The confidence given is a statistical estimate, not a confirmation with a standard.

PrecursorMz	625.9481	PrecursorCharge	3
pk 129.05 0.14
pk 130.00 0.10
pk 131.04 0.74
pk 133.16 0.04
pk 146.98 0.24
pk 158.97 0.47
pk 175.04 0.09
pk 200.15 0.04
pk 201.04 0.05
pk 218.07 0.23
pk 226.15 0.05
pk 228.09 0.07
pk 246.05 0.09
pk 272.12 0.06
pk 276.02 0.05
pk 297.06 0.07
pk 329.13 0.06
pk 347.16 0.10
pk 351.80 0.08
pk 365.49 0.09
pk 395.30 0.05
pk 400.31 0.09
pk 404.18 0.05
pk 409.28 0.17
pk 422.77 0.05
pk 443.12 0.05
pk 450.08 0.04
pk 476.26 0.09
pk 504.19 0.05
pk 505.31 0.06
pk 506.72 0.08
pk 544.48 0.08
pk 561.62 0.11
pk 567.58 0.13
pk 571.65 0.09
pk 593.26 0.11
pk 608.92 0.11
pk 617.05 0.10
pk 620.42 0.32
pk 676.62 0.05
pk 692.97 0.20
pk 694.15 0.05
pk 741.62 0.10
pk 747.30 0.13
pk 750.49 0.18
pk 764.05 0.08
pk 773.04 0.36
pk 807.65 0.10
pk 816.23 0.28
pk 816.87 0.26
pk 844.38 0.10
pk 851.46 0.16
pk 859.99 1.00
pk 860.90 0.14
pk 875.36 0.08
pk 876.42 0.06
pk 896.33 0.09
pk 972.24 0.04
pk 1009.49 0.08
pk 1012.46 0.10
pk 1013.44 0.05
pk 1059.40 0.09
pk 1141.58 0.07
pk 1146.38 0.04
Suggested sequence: HRPSDHSYSDSTEMVK [confident]
PTMs: none | Elemental formula: C77H118N24O29S | Cleavages seen: 7 of 15 | From protein: Inhibitor of nuclear factor kappa-B kinase subunit alpha (CHUK, O15111) | Location: 573-588
Labelled peaks:
- y(1) +K, 146.98
- y(2) +V, 246.05
- y(8), 896.33
- y(9) +Y, 1059.40
- y(10) +S, 1146.38
- b(5), 593.26
- b(5)++, 297.06
- b(7)++ +HS, 409.28
- b(13)++, 750.49
- b(14)++ +M, 816.23
- b(14)+++, 544.48
- y(1)-H2O, 129.05
- y(2)-H2O, 228.09
- b(2)-H2O, 276.02

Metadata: Taxonomy: Homo sapiens. The proteins were cleaved with trypsin. The instrument was Orbitrap Fusion Lumos. Expect fragment mass errors of up to 0.5 m/z.